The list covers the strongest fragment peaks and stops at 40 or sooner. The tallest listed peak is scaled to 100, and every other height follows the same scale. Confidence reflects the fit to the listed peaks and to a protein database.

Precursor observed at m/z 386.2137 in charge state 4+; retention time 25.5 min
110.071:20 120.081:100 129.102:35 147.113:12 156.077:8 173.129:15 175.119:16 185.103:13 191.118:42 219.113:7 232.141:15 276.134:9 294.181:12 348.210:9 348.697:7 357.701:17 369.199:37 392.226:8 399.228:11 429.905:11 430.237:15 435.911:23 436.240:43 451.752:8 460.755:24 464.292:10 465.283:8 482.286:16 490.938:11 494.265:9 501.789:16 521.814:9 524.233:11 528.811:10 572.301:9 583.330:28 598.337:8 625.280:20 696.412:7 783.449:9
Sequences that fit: {"AFQFKHSLTIHGR": "almost certain, 99%"}
Mods: none; Chemical formula: C71H108N22O17; Error: -0.4 ppm; Cleavages seen: 11 of 12; Precursor neutral mass: 1540.826 Da; Order taken from the database: F4-K5
Peak annotations: 120.08: Imm-F; 191.12: a2; 369.20: y3; 583.33: y5; 460.76: y8++; 110.07: Imm-H; 482.29: y4; 175.12: y1; 232.14: y2; 185.10: y3++; 490.94: y12+++; 399.23: y10+++; 276.13: FQ internal; 783.45: y7; 465.28: LTIH internal; 598.34: y10++; 451.75: y8-H2O++; 392.23: y7++; 696.41: y6; 219.11: b2

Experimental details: Sample details: run type: standard. Fragmentation was done with HCD. Material: synthetic peptides.